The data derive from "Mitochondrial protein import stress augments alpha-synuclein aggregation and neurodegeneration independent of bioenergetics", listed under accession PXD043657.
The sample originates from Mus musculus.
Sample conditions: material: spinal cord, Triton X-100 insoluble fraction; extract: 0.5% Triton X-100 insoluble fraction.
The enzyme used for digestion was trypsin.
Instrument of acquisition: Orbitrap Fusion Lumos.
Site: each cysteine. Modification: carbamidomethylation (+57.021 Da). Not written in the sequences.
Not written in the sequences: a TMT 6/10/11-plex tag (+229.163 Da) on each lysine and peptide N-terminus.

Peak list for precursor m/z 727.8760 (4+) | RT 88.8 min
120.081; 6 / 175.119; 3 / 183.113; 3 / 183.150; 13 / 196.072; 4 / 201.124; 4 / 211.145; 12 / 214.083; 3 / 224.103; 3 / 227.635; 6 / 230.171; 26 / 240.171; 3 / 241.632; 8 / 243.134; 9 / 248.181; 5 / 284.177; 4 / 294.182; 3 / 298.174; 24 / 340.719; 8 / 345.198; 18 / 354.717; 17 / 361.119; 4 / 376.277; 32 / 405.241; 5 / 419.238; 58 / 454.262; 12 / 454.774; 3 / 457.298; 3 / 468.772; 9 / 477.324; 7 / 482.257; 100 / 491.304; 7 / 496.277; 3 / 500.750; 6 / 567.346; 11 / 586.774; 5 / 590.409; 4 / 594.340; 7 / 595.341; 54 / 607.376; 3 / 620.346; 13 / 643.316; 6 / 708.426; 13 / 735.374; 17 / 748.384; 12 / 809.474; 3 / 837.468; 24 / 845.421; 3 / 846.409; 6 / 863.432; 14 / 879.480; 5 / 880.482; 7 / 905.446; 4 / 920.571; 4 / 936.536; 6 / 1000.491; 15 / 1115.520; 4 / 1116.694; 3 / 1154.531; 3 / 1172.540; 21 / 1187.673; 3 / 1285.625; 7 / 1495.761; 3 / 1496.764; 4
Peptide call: DHIIEVVGSSM(+15.99)PLIGDHQDEDK
ID confidence: confident, 99%
Other contenders: none in contention
PTMs: oxidation on M11; Molecular formula: C119[13C]8H204N30[15N]2O43S; Explained intensity: 84%; Cleavages seen: 16 of 21; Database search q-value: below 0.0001; Source protein: Synapsin-1 (Syn1, O88935); Protein positions: 382-403; Species: Mus musculus
Fragment annotation: 183.150 -> int(PL-CO) | 211.145 -> int(PL) | 230.171 -> whole tag | 241.632 -> b2++ | 243.134 -> int(IE) | 298.174 -> b3++ | 345.198 -> b1 | 354.717 -> b4++ | 376.277 -> y1 | 419.238 -> b5++ | 454.262 -> a2 | 468.772 -> b6++ | 482.257 -> b2 | 491.304 -> y2 | 496.277 -> int(PLIGD) | 500.750 -> y6++ | 567.346 -> a3 | 586.774 -> y8++ | 595.341 -> b3 | 620.346 -> y3 | 643.316 -> y9++ | 708.426 -> b4 | 735.374 -> y4 | 748.384 -> y11++ | 809.474 -> a5 | 837.468 -> b5 | 845.421 -> y5-H2O | 846.409 -> y5-NH3 | 863.432 -> y5 | 936.536 -> b6 | 1000.491 -> y6 | 1115.520 -> y7 | 1154.531 -> y8-H2O | 1172.540 -> y8 | 1285.625 -> y9 | 1495.761 -> y11 | 1496.764 -> y11 isotope